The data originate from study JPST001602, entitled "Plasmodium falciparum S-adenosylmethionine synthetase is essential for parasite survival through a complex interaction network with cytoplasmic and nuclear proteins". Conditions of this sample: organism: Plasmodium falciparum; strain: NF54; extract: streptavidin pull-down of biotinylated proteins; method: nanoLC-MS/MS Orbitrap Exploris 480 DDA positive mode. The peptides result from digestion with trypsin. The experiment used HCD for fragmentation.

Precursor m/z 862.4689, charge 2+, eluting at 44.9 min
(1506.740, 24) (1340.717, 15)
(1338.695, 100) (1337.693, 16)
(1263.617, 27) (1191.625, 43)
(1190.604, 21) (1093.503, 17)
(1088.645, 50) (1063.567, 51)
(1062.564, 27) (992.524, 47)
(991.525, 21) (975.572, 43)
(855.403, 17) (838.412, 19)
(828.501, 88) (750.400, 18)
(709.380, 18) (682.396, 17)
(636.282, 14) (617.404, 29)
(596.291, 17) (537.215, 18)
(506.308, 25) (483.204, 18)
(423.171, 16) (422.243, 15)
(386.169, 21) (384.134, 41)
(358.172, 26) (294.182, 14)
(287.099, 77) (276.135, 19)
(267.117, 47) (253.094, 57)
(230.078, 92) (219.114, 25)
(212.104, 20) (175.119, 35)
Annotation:
y2 +FK 294.18
y5 +PLL 617.40
y7 +PN 828.50
y8 +F 975.57
y9 +L 1088.65
b3 +YMQ 423.17
b4 +N 537.22
b5 +V 636.28
a2 267.12
int PNPL 422.24
int PNPLLF 682.40
Peptide: YMQNVLFPNPLLFK 99%
Theoretical neutral mass: 1722.9167 Da
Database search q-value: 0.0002
Order not shown by the fragments: Y1-Q3, P8-N9, P10-L12, F13-K14